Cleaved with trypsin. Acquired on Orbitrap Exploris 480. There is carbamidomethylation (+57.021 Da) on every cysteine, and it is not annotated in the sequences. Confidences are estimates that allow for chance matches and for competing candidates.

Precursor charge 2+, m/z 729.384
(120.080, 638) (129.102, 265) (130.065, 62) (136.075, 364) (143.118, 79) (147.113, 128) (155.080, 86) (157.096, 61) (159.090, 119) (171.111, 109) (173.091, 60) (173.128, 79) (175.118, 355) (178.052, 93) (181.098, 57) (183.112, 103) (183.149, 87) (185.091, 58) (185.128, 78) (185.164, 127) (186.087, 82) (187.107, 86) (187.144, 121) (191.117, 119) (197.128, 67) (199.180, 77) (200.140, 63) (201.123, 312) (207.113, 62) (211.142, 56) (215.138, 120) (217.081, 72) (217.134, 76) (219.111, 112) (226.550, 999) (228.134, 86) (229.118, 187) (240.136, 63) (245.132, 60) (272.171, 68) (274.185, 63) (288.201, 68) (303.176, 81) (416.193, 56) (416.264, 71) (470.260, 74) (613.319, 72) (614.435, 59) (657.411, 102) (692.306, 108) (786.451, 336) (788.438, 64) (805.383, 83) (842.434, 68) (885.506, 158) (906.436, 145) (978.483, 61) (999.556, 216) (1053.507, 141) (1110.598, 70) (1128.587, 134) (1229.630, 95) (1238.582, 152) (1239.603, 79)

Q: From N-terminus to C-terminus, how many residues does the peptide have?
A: Peptide length = 12 residues.

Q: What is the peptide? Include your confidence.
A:
1) DLTENVEQLQIR, probability 99%

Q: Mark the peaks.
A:
  175.118 y1
  201.123 a2
  229.118 b2
  288.201 y2
  416.264 y3
  470.260 internal VEQL
  657.411 y5
  786.451 y6
  885.506 y7
  999.556 y8
  1110.598 y9-H2O
  1128.587 y9
  1229.630 y10